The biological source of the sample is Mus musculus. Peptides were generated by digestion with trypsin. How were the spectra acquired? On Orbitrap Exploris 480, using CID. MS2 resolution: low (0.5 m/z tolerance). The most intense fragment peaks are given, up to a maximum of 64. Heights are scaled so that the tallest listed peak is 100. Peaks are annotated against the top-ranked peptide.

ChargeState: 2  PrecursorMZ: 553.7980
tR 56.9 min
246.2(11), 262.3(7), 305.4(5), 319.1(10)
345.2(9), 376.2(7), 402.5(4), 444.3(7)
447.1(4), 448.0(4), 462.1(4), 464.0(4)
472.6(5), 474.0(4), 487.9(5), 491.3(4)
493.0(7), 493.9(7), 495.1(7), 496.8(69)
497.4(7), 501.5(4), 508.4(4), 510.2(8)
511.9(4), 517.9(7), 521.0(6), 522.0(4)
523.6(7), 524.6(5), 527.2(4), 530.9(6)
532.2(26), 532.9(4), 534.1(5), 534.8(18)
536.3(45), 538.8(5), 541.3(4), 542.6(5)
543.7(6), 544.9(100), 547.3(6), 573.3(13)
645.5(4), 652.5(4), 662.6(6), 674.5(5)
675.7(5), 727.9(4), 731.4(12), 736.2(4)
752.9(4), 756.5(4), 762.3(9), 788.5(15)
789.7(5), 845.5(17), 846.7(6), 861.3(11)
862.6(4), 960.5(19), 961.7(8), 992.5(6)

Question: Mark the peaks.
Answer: 246.2 -> y2 +VK, 345.2 -> y3 +V, 444.3 -> y4 +V, 573.3 -> y5 +E, 731.4 -> y7 +GT, 788.5 -> y8 +G, 845.5 -> y9 +G, 992.5 -> y10 +F, 496.8 -> y10^2, 262.3 -> b2 +[Carbamyl]-AF, 319.1 -> b3 +G, 376.2 -> b4 +G, 534.1 -> b6 +GT, 762.3 -> b8 +EV, 861.3 -> b9 +V, 960.5 -> b10 +V, 544.9 -> precursor-H2O^2, 789.7 -> y8 isotope, 961.7 -> b10 isotope

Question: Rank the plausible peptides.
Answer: [Carbamyl]-AFGGGTEVVVK
Estimated probability: 90%
Runners-up: none in contention

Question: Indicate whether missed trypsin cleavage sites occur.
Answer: None.

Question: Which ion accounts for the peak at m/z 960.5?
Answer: The peak at m/z 960.5 is the ion b10, which here means the first 10 residues (AFGGGTEVVV), charge 1+.

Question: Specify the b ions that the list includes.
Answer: b2, b3, b4, b6, b8, b9 and b10.